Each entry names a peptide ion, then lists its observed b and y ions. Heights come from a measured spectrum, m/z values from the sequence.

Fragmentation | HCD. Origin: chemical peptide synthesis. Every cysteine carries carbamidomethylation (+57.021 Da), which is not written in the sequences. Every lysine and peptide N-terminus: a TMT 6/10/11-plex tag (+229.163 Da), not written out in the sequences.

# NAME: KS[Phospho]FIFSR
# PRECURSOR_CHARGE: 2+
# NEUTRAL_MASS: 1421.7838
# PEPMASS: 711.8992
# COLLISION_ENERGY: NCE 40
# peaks
'175.119' '100' = y1
'409.219' '35' = y3
'262.151' '27' = y2
'587.428' '27' = b1
'669.372' '27' = y5
'522.303' '12' = y4
'1014.579' '4' = b4
'507.793' '3' = b4^2
'581.327' '1' = b5^2
$$$$

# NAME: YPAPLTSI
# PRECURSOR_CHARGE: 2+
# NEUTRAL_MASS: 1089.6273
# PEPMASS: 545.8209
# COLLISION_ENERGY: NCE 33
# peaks
'561.323' '100' = b3
'771.460' '43' = b5
'219.134' '34' = y2
'393.234' '19' = b1
'872.508' '17' = b6
'132.102' '10' = y1
'320.182' '7' = y3
'490.286' '4' = b2
'530.318' '3' = y5
'959.540' '3' = b7
'658.376' '2' = b4
$$$$

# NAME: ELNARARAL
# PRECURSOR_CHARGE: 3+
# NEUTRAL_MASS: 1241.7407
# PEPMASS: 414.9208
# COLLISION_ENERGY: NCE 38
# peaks
'359.213' '100' = b1
'472.297' '56' = b2
'430.277' '54' = y4
'586.340' '35' = b3
'442.775' '30' = y8^2
'386.233' '23' = y7^2
'657.377' '19' = b4
'132.102' '16' = y1
'407.243' '16' = b5^2
'203.139' '7' = y2
'329.211' '5' = y6^2
'884.515' '3' = b6
'520.812' '2' = b7^2
'771.458' '2' = y7
$$$$

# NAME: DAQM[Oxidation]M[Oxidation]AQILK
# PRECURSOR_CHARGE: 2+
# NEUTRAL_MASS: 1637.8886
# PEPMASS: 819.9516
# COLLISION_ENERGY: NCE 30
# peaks
'376.276' '100' = y1
'489.360' '65' = y2
'345.197' '55' = b1
'544.293' '46' = b3
'416.234' '33' = b2
'602.444' '31' = y3
'801.540' '31' = y5
'730.502' '22' = y4
'691.328' '13' = b4
'1263.627' '10' = b9
'1037.459' '9' = b7
'1150.543' '9' = b8
'838.364' '6' = b5
'948.575' '6' = y6
'1294.706' '6' = y9
'1223.669' '3' = y8
$$$$

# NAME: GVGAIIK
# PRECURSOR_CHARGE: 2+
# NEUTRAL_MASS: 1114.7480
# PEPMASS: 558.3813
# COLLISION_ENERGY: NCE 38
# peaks
'376.276' '100' = y1
'514.319' '86' = b4
'627.403' '82' = b5
'489.360' '64' = y2
'287.192' '55' = b1
'730.502' '48' = y5
'386.260' '47' = b2
'740.487' '41' = b6
'443.282' '31' = b3
'602.444' '28' = y3
'673.481' '12' = y4
'829.571' '12' = y6
'415.289' '2' = y6^2
$$$$

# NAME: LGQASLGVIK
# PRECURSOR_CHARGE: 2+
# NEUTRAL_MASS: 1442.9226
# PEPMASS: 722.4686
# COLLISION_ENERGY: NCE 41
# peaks
'376.276' '100' = y1
'856.509' '67' = b7
'489.360' '60' = y2
'528.334' '60' = b3
'645.450' '54' = y4
'686.403' '54' = b5
'343.254' '49' = b1
'955.577' '45' = b8
'599.371' '39' = b4
'400.276' '32' = b2
'845.566' '28' = y6
'799.488' '26' = b6
'1101.683' '23' = y9
'758.534' '22' = y5
'916.603' '21' = y7
'1068.661' '17' = b9
'588.428' '16' = y3
'1044.661' '5' = y8
$$$$

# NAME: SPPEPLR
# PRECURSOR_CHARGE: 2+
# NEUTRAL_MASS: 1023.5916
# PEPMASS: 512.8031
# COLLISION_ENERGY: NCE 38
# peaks
'640.350' '100' = b4
'175.119' '78' = y1
'385.256' '77' = y3
'317.202' '65' = b1
'708.404' '63' = y6
'611.351' '14' = y5
'850.487' '13' = b6
'354.706' '12' = y6^2
'414.255' '5' = b2
'737.403' '4' = b5
'306.179' '3' = y5^2
'288.203' '2' = y2
$$$$

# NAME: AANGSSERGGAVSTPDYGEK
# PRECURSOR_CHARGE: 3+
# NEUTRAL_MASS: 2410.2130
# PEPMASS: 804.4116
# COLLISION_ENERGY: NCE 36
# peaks
'843.916' '100' = b16^2
'725.403' '88' = y4
'937.483' '60' = y6
'376.276' '30' = y1
'562.340' '22' = y3
'1056.014' '22' = y19^2
'737.876' '19' = b14^2
'783.410' '19' = y13^2
'1125.562' '18' = y8
'301.207' '17' = b1
'501.762' '17' = b8^2
'1018.480' '16' = b19^2
'687.352' '15' = b13^2
'1020.495' '15' = y18^2
'469.245' '14' = y6^2
'846.415' '12' = b7
'486.287' '11' = b3
'1038.531' '11' = y7
'372.244' '10' = b2
'630.341' '10' = b5
'840.430' '10' = y5
'963.474' '10' = y17^2
'505.318' '8' = y2
'643.836' '8' = b12^2
'594.302' '7' = b11^2
'1409.711' '7' = y12
'717.373' '6' = b6
'953.958' '6' = b18^2
'1474.745' '6' = b14
'925.448' '5' = b17^2
'1224.631' '5' = y9
'543.309' '3' = b4
'786.402' '3' = b15^2
'934.963' '3' = y16^2
'1373.697' '3' = b13
'1686.824' '3' = b16
'530.273' '2' = b9^2
'891.447' '2' = y15^2
'1286.665' '2' = b12
'519.769' '1' = y7^2
$$$$

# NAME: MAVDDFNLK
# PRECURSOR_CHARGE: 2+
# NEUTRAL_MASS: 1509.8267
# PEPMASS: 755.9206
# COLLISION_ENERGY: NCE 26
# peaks
'750.471' '100' = y4
'761.370' '100' = b5
'646.343' '85' = b4
'865.498' '83' = y5
'361.211' '49' = b1
'1150.631' '48' = y8
'376.276' '46' = y1
'980.525' '44' = y6
'432.248' '38' = b2
'531.316' '37' = b3
'1079.593' '28' = y7
'1135.566' '26' = b8
'489.360' '20' = y2
'1022.481' '19' = b7
'603.403' '16' = y3
'908.439' '14' = b6
'433.253' '2' = y5^2
$$$$

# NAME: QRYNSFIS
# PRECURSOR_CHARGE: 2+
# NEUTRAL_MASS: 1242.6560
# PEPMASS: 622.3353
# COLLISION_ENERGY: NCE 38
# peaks
'513.272' '100' = b6^2
'439.738' '52' = b5^2
'569.814' '44' = b7^2
'1025.537' '25' = b6
'878.468' '15' = b5
'219.134' '13' = y2
'396.222' '13' = b4^2
'358.229' '7' = b1
'514.330' '4' = b2
'106.050' '3' = y1
'791.436' '3' = b4
'886.442' '3' = y7
'677.393' '2' = b3
$$$$

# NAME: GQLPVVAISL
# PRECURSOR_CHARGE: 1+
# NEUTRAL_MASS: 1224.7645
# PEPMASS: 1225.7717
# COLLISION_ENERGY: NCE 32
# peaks
'528.334' '100' = b3
'894.561' '59' = b7
'415.250' '57' = b2
'724.456' '56' = b5
'823.524' '56' = b6
'1007.645' '26' = b8
'625.387' '12' = b4
'1094.677' '8' = b9
'287.192' '6' = b1
'698.445' '5' = y7
$$$$

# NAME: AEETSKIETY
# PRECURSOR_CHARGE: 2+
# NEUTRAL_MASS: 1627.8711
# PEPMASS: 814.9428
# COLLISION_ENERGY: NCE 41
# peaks
'559.292' '100' = b3
'430.250' '93' = b2
'552.819' '79' = b6^2
'301.207' '68' = b1
'660.340' '64' = b4
'747.372' '55' = b5
'673.882' '35' = b8^2
'609.361' '20' = b7^2
'969.545' '15' = y6
'882.513' '14' = y5
'1070.593' '13' = y7
'724.406' '8' = b9^2
'182.081' '7' = y1
'1199.636' '7' = y8
'1328.678' '7' = y9
'283.129' '6' = y2
'1104.630' '3' = b6
$$$$